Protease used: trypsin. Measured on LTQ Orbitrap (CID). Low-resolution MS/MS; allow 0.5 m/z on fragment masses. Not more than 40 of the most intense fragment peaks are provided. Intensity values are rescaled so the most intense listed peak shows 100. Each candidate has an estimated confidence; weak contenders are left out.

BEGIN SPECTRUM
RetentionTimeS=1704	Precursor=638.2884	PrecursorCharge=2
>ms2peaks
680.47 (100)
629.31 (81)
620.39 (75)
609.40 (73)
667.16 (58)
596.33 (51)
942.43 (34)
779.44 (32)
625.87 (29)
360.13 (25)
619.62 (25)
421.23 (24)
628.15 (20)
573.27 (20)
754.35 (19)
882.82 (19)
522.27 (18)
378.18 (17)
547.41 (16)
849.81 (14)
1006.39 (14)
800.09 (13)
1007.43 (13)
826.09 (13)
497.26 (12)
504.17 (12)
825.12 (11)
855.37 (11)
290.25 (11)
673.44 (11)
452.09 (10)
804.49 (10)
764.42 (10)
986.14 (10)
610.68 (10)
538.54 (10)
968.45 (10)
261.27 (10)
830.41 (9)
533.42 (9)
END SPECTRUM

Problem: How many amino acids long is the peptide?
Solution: 11 amino acid residues.

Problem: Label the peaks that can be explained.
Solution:
- 290.25: y2 +DR
- 421.23: y3 +M
- 522.27: y4 +T
- 609.40: y5 +S
- 680.47: y6 +A
- 779.44: y7 +V
- 942.43: y8 +Y
- 497.26: b4
- 596.33: b5 +V
- 754.35: b7 +AS
- 855.37: b8 +T
- 968.45: b9-H2O
- 629.31: precursor-H2O++

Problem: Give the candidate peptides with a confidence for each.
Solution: GFEYVASTMDR
Estimated confidence: 0.99

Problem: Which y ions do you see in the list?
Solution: y2, y3, y4, y5, y6, y7 and y8.

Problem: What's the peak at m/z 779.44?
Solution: Assignment for m/z 779.44: y7, i.e. the last 7 residues (VASTMDR), charge 1+.

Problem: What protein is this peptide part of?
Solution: Acetyl-CoA decarbonylase/synthase complex subunit delta (LNN31_14575, A0ABY6HEH1, Acetobacterium wieringae), residues 214 to 224; the same sequence is also encoded elsewhere (other genes: 2).

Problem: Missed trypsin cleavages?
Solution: No missed sites.